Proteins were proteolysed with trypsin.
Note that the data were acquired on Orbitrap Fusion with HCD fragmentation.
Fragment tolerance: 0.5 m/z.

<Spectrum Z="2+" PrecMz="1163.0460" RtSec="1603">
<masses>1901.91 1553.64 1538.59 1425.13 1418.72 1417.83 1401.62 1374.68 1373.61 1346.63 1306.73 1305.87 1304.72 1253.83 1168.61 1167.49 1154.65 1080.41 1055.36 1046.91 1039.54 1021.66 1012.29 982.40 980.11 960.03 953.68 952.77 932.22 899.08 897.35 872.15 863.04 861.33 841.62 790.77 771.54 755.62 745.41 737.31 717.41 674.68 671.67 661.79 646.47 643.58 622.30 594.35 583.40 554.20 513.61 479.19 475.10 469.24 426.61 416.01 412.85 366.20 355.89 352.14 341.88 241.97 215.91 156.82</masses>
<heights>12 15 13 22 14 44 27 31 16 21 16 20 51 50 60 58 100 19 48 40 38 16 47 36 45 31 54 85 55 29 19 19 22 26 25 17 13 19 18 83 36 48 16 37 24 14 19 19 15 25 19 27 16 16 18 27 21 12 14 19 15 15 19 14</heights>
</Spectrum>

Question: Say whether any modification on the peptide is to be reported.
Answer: Negative.

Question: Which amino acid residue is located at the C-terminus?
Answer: Arginine [R].

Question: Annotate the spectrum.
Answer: 737.31 -> y6, 952.77 -> y8 +SQ, 1080.41 -> y9 +Q, 1167.49 -> y10 +S, 1304.72 -> y11 +H, 1417.83 -> y12 +L, 475.10 -> b6, 646.47 -> b9 +GGG, 745.41 -> b10 +V, 1021.66 -> b12 +YL, 1373.61 -> b15 +HSQ, 622.30 -> y5-H2O, 717.41 -> a10, 953.68 -> y8 isotope, 1305.87 -> y11 isotope, 1418.72 -> y12 isotope

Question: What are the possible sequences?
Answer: SGAASTGGGVYLHSQSQPSSQYR
Certainty: near certain
Lower-ranked matches: none

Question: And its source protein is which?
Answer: FERM domain-containing protein 4A (Frmd4a, Q8BIE6), residues 793 to 815.

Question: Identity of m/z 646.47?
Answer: m/z 646.47 is assigned as b9, that is, the first 9 residues (SGAASTGGG), charge 1+.

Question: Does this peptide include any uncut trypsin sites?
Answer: No.